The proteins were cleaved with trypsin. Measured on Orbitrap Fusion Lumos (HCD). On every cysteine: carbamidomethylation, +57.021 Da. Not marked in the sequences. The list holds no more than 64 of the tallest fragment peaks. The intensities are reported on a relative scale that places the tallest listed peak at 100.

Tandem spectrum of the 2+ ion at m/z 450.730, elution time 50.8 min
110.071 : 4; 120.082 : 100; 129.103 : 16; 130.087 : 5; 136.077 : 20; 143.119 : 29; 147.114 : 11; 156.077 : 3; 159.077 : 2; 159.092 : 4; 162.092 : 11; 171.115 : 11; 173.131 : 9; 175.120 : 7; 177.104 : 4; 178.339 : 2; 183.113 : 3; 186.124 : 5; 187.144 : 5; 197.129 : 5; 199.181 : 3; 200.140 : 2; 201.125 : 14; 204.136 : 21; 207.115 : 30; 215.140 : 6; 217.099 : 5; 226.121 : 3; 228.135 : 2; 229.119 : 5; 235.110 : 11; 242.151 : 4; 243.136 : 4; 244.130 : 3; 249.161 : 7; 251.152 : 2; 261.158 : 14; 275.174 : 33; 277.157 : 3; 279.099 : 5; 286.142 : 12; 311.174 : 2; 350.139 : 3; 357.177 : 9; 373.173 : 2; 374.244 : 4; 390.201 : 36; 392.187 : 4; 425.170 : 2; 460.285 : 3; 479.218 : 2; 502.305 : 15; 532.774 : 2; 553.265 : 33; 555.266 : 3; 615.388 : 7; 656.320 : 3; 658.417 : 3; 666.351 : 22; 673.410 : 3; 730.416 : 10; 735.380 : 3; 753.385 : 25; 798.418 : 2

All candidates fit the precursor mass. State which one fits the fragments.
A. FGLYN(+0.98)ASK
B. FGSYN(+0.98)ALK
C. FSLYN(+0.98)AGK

The answer is C, FSLYN(+0.98)AGK.

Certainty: near certain
Fragment matches: 147.11: y(1)+ | 204.14: y(2)+ | 275.17: y(3)+ | 390.20: y(4)+ | 553.27: y(5)+ | 666.35: y(6)+ | 753.39: y(7)+ | 235.11: b(2)+ | 129.10: y(1)-H2O+ | 130.09: y(1)-NH3+ | 186.12: y(2)-H2O+ | 373.17: y(4)-NH3+ | 735.38: y(7)-H2O+ | 217.10: b(2)-H2O+ | 207.12: a(2)+ | 173.13: SL-CO internal | 183.11: SL-H2O internal | 201.13: SL internal | 249.16: LY-CO internal | 277.16: LY internal | 279.10: YN(+0.98) internal | 350.14: YN(+0.98)A internal | 392.19: LYN(+0.98) internal | 479.22: SLYN(+0.98) internal | 120.08: immonium F | 136.08: immonium Y